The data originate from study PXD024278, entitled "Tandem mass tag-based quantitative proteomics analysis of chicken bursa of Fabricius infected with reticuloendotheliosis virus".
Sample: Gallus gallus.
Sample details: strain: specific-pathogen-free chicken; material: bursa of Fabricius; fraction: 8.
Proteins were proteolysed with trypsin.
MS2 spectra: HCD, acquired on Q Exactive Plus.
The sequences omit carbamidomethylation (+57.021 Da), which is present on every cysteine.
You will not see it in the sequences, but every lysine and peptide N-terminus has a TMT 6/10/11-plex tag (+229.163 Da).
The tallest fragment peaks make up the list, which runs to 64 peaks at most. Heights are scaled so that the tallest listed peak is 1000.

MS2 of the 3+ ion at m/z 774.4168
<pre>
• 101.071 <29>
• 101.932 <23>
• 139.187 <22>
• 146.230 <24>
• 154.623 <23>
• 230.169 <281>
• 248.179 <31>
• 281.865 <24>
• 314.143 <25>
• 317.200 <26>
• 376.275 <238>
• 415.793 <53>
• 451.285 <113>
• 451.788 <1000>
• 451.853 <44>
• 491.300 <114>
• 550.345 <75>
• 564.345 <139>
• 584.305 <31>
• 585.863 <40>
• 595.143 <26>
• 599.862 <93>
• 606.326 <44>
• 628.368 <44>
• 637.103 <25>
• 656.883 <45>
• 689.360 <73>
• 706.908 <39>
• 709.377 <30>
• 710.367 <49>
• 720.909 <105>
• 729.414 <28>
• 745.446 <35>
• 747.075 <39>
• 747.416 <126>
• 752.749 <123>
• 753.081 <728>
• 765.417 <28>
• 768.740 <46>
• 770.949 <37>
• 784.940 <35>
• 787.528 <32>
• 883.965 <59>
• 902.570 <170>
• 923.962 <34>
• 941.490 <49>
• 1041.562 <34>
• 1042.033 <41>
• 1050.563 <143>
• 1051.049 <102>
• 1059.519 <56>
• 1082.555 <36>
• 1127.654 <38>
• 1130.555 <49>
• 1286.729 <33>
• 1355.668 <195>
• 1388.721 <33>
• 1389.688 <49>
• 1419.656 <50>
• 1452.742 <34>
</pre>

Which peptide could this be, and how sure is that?
SIKDPQAGGQQM[Oxidation]DDK [0.99]

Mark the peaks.
ion	m/z
y1	376.275
y2	491.300
y3	606.326
y11	1419.656
b1	317.200
b4	902.570
b4++	451.788
b6++	564.345
b7++	599.862
b8++	628.368
b9++	656.883
b10++	720.909
b11++	784.940
y4-CH4SO	689.360
y8-CH4SO	1059.519
y9-CH4SO	1130.555
y11-CH4SO	1355.668
precursor-CH4SO+++	753.081
precursor-NH3+++	768.740
int. GQQ	314.143
Imm-Q	101.071
cleaved tag	230.169